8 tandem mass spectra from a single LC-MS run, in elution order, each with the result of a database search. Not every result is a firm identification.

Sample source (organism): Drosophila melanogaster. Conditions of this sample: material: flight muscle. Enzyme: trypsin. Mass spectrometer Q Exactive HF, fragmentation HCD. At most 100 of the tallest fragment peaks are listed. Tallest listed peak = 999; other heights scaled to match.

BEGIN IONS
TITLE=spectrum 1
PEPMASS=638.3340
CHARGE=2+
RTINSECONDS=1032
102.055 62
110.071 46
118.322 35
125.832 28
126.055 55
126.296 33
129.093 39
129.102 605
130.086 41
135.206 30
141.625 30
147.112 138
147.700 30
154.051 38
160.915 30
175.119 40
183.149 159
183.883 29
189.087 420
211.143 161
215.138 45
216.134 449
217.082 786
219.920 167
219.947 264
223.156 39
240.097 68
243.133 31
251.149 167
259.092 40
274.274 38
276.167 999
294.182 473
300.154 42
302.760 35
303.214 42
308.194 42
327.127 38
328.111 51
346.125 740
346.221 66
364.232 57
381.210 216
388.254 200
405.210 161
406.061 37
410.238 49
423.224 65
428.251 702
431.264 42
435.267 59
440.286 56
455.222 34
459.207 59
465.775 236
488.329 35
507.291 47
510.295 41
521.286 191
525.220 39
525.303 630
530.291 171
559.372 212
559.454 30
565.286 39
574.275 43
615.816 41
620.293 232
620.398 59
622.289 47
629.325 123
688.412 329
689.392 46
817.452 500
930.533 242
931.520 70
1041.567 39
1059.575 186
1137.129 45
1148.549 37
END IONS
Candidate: SEELEEAK[Carbamidomethyl]RK
Estimated probability: 90%
Chemical formula: C52H90N16O21; Calculated mass: 1274.6466 Da; Precursor error: +5.3 ppm; Intensity explained: 43%; Stretches of unproven order: S1-E2
Explained peaks:
m/z 102.055: E immonium
m/z 129.102: y1-18
m/z 130.086: y1-17
m/z 147.112: y1
m/z 189.087: a2
m/z 217.082: b2
m/z 303.214: y2
m/z 328.111: b3-18
m/z 346.125: b3
m/z 459.207: b4
m/z 465.775: y7^2
m/z 488.329: y3
m/z 521.286: y8-18^2
m/z 530.291: y8^2
m/z 559.372: y4
m/z 565.286: b9^2
m/z 629.325: p-18^2
m/z 688.412: y5
m/z 817.452: y6
m/z 930.533: y7
m/z 1041.567: y8-18
m/z 1059.575: y8

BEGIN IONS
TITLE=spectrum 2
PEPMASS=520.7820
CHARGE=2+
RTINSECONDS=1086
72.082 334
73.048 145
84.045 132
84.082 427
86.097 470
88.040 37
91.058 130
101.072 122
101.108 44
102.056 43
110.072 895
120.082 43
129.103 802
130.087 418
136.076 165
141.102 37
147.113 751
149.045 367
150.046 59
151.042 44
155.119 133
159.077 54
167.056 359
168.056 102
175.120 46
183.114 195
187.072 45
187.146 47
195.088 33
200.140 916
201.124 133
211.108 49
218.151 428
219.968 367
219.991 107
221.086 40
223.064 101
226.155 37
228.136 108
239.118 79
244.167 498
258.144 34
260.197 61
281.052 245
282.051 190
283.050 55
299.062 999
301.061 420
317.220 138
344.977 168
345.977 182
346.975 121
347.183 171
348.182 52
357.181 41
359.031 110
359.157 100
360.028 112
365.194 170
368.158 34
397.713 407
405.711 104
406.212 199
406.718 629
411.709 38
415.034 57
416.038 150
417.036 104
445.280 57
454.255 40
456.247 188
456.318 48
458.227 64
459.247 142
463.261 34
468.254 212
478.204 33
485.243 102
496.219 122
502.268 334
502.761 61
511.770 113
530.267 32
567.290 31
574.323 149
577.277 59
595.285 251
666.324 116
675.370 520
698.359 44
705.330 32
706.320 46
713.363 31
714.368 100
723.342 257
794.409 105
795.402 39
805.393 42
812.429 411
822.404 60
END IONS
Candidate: NLHTEQVAK picked at isotope +1
Estimated probability: 99%
Chemical formula: C44H74N14O15; Calculated mass: 1038.5458 Da; Intensity explained: 55%; Stretches of unproven order: none
Explained peaks:
m/z 72.082: V immonium
m/z 84.045: E-18 immonium
m/z 84.082: K-17 immonium
m/z 86.097: L/I immonium
m/z 101.072: Q immonium
m/z 101.108: K immonium
m/z 102.056: E immonium
m/z 110.072: H immonium
m/z 129.103: y1-18
m/z 130.087: y1-17
m/z 147.113: y1
m/z 200.140: a2
m/z 201.124: y2-17
m/z 211.108: b2-17
m/z 218.151: y2
m/z 228.136: b2
m/z 317.220: y3
m/z 347.183: b3-18
m/z 357.181: int(EQV)
m/z 359.157: int(TEQ)
m/z 365.194: b3
m/z 368.158: int(HTE)
m/z 397.713: y7-18^2
m/z 406.718: y7^2
m/z 411.709: b7^2
m/z 445.280: y4
m/z 454.255: y8-18^2
m/z 458.227: int(TEQV)
m/z 463.261: y8^2
m/z 496.219: int(HTEQ)
m/z 511.770: p-17^2
m/z 567.290: a5
m/z 574.323: y5
m/z 577.277: b5-18
m/z 595.285: b5
m/z 675.370: y6
m/z 705.330: b6-18
m/z 706.320: b6-17
m/z 723.342: b6
m/z 795.402: y7-17
m/z 805.393: b7-17
m/z 812.429: y7

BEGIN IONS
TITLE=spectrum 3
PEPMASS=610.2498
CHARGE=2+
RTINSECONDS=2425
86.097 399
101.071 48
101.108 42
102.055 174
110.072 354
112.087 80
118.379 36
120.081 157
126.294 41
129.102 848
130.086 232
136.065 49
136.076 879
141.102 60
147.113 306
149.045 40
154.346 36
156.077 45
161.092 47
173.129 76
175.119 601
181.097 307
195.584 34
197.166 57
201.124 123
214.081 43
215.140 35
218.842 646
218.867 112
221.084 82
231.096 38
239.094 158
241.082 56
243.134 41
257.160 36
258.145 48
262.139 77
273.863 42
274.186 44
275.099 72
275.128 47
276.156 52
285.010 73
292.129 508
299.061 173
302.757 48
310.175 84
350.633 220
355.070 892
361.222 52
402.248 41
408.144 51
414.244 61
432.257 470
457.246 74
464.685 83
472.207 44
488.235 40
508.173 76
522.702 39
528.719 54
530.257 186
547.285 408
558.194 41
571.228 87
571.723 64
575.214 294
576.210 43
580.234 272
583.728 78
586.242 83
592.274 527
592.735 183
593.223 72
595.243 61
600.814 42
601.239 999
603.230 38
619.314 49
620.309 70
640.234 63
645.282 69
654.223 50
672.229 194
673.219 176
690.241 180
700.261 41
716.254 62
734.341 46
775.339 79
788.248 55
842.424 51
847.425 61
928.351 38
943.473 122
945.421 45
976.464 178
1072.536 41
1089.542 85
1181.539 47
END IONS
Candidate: YQLDDDASVR, carrying a calcium ion in place of two protons (+37.947 Da) at an undetermined site
Estimated probability: 90%
Explained peaks:
m/z 86.097: L/I immonium
m/z 101.071: Q immonium
m/z 112.087: R-17 immonium
m/z 136.076: Y immonium
m/z 175.119: y1
m/z 257.160: y2-17
m/z 258.145: int(ASV)
m/z 274.186: y2
m/z 275.099: b2-17
m/z 292.129: b2
m/z 350.633: y6^2
m/z 361.222: y3
m/z 408.144: y7^2
m/z 414.244: y4-18
m/z 432.257: y4
m/z 464.685: y8^2
m/z 528.719: y9^2
m/z 530.257: y5-17
m/z 547.285: y5
m/z 601.239: p-18^2
m/z 673.219: b5
m/z 700.261: y6
m/z 788.248: b6
m/z 928.351: y8

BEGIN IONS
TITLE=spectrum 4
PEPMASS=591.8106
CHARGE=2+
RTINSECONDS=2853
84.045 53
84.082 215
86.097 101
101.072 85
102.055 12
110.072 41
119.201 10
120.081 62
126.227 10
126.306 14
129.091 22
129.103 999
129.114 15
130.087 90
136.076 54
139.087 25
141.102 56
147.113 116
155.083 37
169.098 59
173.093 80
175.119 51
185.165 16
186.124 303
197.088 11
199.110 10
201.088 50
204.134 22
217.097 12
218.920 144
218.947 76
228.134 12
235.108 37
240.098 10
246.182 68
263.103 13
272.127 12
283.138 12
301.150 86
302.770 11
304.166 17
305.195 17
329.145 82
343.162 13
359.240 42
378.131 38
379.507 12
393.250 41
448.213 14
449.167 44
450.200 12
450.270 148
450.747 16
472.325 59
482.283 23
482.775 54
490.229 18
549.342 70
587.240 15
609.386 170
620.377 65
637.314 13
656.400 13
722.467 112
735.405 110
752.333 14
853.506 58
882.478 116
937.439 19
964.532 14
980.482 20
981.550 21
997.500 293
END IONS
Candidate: GKDFDAVGFVK
Estimated probability: 99%
Chemical formula: C55H83N13O16; Calculated mass: 1181.6081 Da; Precursor error: -1.2 ppm; Intensity explained: 62%; Specificity: one end was not made by the enzyme; Stretches of unproven order: G1-K2
Explained peaks:
m/z 84.082: K-17 immonium
m/z 120.081: F immonium
m/z 129.103: y1-18
m/z 130.087: y1-17
m/z 147.113: y1
m/z 169.098: b2-17
m/z 186.124: b2
m/z 228.134: int(AVG)
m/z 246.182: y2
m/z 283.138: b3-18
m/z 301.150: b3
m/z 304.166: int(VGF)
m/z 343.162: int(DAVG)
m/z 378.131: int(DFD)
m/z 393.250: y3
m/z 449.167: int(DFDA)
m/z 450.270: y4
m/z 549.342: y5
m/z 620.377: y6
m/z 735.405: y7
m/z 882.478: y8
m/z 937.439: b9
m/z 980.482: y9-17
m/z 997.500: y9

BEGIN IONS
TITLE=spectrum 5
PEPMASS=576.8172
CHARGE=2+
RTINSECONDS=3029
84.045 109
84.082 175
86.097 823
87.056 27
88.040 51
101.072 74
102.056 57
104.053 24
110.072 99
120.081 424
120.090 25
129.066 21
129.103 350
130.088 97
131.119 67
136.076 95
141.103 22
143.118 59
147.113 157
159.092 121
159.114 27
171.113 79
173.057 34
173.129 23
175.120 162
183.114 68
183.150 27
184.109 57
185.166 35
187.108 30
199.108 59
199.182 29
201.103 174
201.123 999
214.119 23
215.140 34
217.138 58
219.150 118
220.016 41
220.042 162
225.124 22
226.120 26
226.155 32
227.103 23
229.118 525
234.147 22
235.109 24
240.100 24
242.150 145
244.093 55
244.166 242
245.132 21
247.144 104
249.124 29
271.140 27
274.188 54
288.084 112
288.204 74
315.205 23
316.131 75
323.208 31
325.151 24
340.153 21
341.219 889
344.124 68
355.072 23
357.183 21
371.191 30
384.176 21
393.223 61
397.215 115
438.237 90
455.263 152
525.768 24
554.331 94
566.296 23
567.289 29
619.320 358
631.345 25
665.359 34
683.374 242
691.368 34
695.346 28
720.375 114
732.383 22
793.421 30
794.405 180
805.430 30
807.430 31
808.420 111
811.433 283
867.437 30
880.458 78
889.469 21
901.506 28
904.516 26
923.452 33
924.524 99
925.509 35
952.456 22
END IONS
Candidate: DLLQQ[Deamidated]VNPPK
Estimated probability: 98%
Chemical formula: C51H85N13O17; Calculated mass: 1151.6186 Da; Precursor error: +1.0 ppm; Intensity explained: 57%; Stretches of unproven order: D1-L2
Explained peaks:
m/z 84.045: Q-17 immonium
m/z 84.082: K-17 immonium
m/z 86.097: L/I immonium
m/z 87.056: N immonium
m/z 88.040: a1
m/z 101.072: Q immonium
m/z 129.103: y1-18
m/z 130.088: y1-17
m/z 147.113: y1
m/z 201.123: a2
m/z 214.119: int(VN)
m/z 226.155: y2-18
m/z 229.118: b2
m/z 242.150: int(LQ)
m/z 244.166: y2
m/z 323.208: y3-18
m/z 341.219: y3
m/z 371.191: int(LQQ[Deamidated])
m/z 438.237: y4-17
m/z 455.263: y4
m/z 554.331: y5
m/z 683.374: y6
m/z 794.405: b7-18
m/z 811.433: y7
m/z 924.524: y8

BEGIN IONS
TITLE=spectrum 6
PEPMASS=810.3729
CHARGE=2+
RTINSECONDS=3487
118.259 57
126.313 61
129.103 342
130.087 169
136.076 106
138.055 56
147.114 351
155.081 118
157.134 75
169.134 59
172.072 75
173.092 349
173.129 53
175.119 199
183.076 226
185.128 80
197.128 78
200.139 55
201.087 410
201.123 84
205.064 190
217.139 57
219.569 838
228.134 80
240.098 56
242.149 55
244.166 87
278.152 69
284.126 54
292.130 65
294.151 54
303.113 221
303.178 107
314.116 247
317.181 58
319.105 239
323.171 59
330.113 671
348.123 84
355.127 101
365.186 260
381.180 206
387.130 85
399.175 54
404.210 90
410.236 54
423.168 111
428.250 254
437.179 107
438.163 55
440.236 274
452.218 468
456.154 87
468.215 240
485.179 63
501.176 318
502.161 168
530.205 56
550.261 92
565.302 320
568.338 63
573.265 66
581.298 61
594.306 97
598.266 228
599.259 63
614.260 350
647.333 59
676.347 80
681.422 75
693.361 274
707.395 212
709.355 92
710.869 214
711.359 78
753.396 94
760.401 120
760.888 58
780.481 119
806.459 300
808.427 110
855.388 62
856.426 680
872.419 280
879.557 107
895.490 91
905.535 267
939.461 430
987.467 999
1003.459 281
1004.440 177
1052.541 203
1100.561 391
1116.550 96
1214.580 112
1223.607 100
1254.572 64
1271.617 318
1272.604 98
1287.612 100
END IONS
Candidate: EAM[Oxidation]GNIMYQLSSMK picked at isotope +1
Estimated probability: 99%
Chemical formula: C67H111N17O23S3; Calculated mass: 1617.7201 Da; Intensity explained: 49%; Stretches of unproven order: E1-A2, G4-N5
Explained peaks:
m/z 129.103: y1-18
m/z 130.087: y1-17
m/z 136.076: Y immonium
m/z 147.114: y1
m/z 172.072: int(GN)
m/z 173.092: a2
m/z 173.129: int(LS-28)
m/z 183.076: b2-18
m/z 200.139: int(NI-28)
m/z 201.087: b2
m/z 201.123: int(LS)
m/z 205.064: int(M[Oxidation]G)
m/z 228.134: int(NI)
m/z 242.149: int(QL)
m/z 278.152: y2
m/z 284.126: b3-64
m/z 292.130: int(YQ)
m/z 319.105: int(M[Oxidation]GN)
m/z 330.113: b3-18
m/z 348.123: b3
m/z 365.186: y3
m/z 387.130: b4-18
m/z 423.168: int(MYQ)
m/z 452.218: y4
m/z 501.176: b5-18
m/z 502.161: b5-17
m/z 565.302: y5
m/z 614.260: b6-18
m/z 693.361: y6
m/z 856.426: y7
m/z 987.467: y8
m/z 1100.561: y9
m/z 1271.617: y11

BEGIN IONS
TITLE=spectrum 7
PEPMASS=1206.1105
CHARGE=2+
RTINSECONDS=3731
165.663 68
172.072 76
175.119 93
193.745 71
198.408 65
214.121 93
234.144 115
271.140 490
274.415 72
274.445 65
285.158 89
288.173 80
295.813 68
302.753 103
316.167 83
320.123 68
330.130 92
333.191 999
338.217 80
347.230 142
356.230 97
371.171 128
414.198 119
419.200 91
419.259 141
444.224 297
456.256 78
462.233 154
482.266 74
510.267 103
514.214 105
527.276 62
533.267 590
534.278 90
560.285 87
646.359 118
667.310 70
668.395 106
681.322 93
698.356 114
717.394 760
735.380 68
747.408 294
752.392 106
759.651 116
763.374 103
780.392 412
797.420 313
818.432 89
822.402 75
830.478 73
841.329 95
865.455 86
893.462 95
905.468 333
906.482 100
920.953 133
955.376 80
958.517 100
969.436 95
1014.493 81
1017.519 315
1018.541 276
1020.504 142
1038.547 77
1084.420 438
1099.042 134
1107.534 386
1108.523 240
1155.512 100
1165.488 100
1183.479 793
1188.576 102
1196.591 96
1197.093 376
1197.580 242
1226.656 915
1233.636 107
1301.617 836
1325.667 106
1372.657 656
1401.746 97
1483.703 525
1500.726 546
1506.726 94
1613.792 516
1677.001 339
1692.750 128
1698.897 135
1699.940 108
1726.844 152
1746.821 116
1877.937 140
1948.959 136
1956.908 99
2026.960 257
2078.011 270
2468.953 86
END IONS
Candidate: VNGIADNLIQAGHSDSATIAEWK picked at isotope +1
Estimated probability: 99%
Chemical formula: C104H164N30O36; Calculated mass: 2409.1925 Da; Intensity explained: 52%; Stretches of unproven order: V1-N2, A5-D6, G12-H13, W22-K23
Explained peaks:
m/z 172.072: int(NG)
m/z 214.121: b2
m/z 271.140: b3
m/z 285.158: int(NGI)
m/z 316.167: y2-17
m/z 333.191: y2
m/z 414.198: int(IADN)
m/z 444.224: y3-18
m/z 462.233: y3
m/z 533.267: y4
m/z 646.359: y5
m/z 667.310: b7-17
m/z 747.408: y6
m/z 780.392: b8-17
m/z 797.420: b8
m/z 818.432: y7
m/z 893.462: b9-17
m/z 905.468: y8
m/z 920.953: y17^2
m/z 1020.504: y9
m/z 1038.547: b10
m/z 1099.042: y21^2
m/z 1107.534: y10
m/z 1196.591: p-18^2
m/z 1197.093: p-17^2
m/z 1301.617: y12
m/z 1372.657: y13
m/z 1483.703: y14-17
m/z 1500.726: y14
m/z 1613.792: y15
m/z 1726.844: y16
m/z 1746.821: b18-18
m/z 1877.937: b19
m/z 1948.959: b20
m/z 2026.960: y19
m/z 2078.011: b21

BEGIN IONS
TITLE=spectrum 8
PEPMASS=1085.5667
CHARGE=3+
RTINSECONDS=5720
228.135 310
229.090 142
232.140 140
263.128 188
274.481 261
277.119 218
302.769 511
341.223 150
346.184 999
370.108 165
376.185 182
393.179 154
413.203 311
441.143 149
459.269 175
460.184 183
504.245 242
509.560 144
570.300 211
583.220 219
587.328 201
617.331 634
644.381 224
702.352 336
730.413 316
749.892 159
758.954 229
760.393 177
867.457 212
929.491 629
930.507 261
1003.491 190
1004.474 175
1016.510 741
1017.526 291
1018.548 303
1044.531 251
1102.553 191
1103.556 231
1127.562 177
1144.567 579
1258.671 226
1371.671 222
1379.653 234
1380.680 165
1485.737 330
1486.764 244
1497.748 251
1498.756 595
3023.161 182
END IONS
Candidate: INLFEILGDQVPSEVINNLQSQVDQIGRN picked at isotope +2
Estimated probability: 75%
Alternative assignments: INLFEILGDQ[Deamidated]VPSEVINNLQSQVDQIGRN picked at isotope +1 (15%); none of these (10%)
Explained peaks under the best match:
m/z 228.135: b2
m/z 277.119: int(FE)
m/z 341.223: b3
m/z 346.184: y3
m/z 413.203: int(VPSE)
m/z 459.269: y4
m/z 504.245: int(NLFE)
m/z 570.300: y5-17
m/z 587.328: y5
m/z 617.331: b5
m/z 702.352: y6
m/z 730.413: b6
m/z 929.491: y8
m/z 1016.510: y9
m/z 1127.562: y10-17
m/z 1144.567: y10
m/z 1485.737: y13